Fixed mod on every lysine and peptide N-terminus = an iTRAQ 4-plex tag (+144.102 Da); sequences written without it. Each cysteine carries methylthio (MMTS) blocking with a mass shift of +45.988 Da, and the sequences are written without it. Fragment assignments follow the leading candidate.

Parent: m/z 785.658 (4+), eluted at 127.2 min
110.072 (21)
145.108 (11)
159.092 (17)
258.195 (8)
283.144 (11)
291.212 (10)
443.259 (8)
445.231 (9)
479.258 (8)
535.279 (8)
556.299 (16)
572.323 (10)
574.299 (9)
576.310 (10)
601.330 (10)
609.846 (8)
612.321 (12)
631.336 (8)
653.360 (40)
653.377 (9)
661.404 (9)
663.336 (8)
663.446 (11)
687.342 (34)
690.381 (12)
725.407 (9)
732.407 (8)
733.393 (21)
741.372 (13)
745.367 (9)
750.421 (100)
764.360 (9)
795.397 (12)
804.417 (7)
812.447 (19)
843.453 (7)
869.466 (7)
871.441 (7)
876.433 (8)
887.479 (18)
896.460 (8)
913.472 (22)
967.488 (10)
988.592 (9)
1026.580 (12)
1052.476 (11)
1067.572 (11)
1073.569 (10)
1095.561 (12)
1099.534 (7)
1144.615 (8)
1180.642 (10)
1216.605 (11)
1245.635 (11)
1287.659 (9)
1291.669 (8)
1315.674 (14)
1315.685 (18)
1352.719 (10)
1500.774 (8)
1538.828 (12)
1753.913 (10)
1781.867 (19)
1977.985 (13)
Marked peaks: y7+ (653.377), y8+ +P (750.421), y9+ +H (887.479), y10+ +W (1073.569), y11+ +A (1144.615), y12+ +T (1245.635), b1+ +I (258.195), b4+ +NAE (572.323), b5+ +D (687.342), b8++ +PER (535.279), b9+ +F (1216.605), b10+ +V (1315.674), b15+ (1781.867), y8-NH3+ (733.393), b12-H2O++ (741.372), b17-H2O+ (1977.985), int(PGGPGI) (479.258), imm H (110.072), imm W (159.092), tag ion (145.108)
Plausible peptides:
#1 INAEDPERFVPSPGQITAWHPPGGPGIR (confidence 0.90)
Modified residues: only the fixed ones
Intensity explained: 43%
Bond coverage: 13 of 27
Stretches of unproven order: N2-E4, P6-R8, P11-Q15, P22-R28

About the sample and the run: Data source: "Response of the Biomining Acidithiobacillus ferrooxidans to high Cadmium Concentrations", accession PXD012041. Sampled organism(s): Acidithiobacillus ferrooxidans ATCC 53993. Experimental condition: strain: ATCC 53993; material: cells; itraq mix: control (114), adapted to 100 mM CdSO4 (115), 60 min shock in 75 mM CdSO4 (116). For digestion, trypsin was used. Recorded on TripleTOF 5600.